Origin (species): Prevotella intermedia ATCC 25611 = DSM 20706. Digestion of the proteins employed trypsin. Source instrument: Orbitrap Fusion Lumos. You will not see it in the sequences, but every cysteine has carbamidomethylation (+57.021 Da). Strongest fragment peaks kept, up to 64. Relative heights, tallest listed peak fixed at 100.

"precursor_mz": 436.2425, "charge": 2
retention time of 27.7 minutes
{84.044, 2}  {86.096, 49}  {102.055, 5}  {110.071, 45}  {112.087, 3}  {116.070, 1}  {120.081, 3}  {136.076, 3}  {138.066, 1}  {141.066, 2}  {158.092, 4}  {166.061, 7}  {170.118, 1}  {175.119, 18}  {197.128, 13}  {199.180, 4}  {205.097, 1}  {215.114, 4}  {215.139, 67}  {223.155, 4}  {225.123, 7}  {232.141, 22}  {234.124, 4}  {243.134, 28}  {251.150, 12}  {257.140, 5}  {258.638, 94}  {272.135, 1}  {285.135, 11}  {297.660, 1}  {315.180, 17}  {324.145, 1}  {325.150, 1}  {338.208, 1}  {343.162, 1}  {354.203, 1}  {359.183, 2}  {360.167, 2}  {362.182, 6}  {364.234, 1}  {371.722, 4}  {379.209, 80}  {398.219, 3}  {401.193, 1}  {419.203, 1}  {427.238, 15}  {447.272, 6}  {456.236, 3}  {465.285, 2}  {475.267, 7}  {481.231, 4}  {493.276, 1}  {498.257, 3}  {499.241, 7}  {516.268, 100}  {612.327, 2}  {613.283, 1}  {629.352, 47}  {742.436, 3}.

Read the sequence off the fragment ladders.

The 2+ precursor ion, m/z 436.2425, has neutral mass 870.470 Da.

y series, read from the C-terminus, starting from water plus a proton (19.018):
y1 175.119: +156.101 = R
y2 232.141: +57.022 = G
y3 379.209: +147.068 = F
y4 516.268: +137.059 = H
y5 629.352: +113.084 = L/I
y6 742.436: +113.084 = L/I
The whole peptide (MH+) lies 129.04 above the last y ion, matching E

b series from the N-terminal end, starting value H+ (1.007):
b2 243.134: +242.127 = possibly E + L/I, or K + N
b4 493.276: +250.142 = possibly H + L/I
Remaining mass between the last b ion and MH+ - H2O: 360.19 = unidentified residues

The peptide that matches is ELIHFGR, with a calculated mass of 870.471 Da. Telling L from I takes more than these masses.

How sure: 99%
Fragment matches: 84.044 -> imm E-H2O, 86.096 -> imm L/I, 102.055 -> a1+, 110.071 -> imm H, 112.087 -> imm R-NH3, 120.081 -> imm F, 158.092 -> y1-NH3+, 175.119 -> y1+, 205.097 -> int FG, 215.114 -> y2-NH3+, 215.139 -> a2+, 223.155 -> int IH-CO, 225.123 -> b2-H2O+, 232.141 -> y2+, 243.134 -> b2+, 251.150 -> int IH, 257.140 -> int HF-CO, 258.638 -> y4++, 285.135 -> int HF, 315.180 -> y5++, 338.208 -> b3-H2O+, 362.182 -> y3-NH3+, 364.234 -> int LIH, 371.722 -> y6++, 379.209 -> y3+, 398.219 -> int IHF, 427.238 -> p-H2O++, 465.285 -> a4+, 475.267 -> b4-H2O+, 493.276 -> b4+, 498.257 -> y4-H2O+, 499.241 -> y4-NH3+, 516.268 -> y4+, 612.327 -> y5-NH3+, 629.352 -> y5+, 742.436 -> y6+